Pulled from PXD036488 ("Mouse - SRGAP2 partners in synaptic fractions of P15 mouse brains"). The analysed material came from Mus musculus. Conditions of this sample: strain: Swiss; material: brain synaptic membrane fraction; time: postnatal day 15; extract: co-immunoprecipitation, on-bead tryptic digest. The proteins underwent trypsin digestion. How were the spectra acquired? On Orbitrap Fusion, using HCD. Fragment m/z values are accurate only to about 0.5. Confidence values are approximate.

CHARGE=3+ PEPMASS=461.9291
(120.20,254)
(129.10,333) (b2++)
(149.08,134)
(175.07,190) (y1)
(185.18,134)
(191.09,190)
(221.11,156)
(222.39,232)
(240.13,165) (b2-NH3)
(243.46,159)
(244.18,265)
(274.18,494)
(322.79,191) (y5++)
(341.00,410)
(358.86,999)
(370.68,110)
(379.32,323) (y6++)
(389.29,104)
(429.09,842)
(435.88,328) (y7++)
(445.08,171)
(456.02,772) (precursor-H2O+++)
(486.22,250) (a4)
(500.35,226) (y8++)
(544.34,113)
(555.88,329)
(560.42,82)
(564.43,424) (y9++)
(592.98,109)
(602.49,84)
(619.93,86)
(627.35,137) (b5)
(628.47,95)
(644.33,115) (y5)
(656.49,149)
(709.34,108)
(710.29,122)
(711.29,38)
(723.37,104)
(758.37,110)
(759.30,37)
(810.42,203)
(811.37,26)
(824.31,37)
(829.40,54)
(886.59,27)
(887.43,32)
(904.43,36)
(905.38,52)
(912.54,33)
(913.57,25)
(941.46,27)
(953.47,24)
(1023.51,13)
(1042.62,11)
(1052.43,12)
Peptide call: QQQELIAELRR, 0.99
Mods: none
Theoretical neutral mass: 1382.7630 Da
Residues the ladder does not order: A7-R10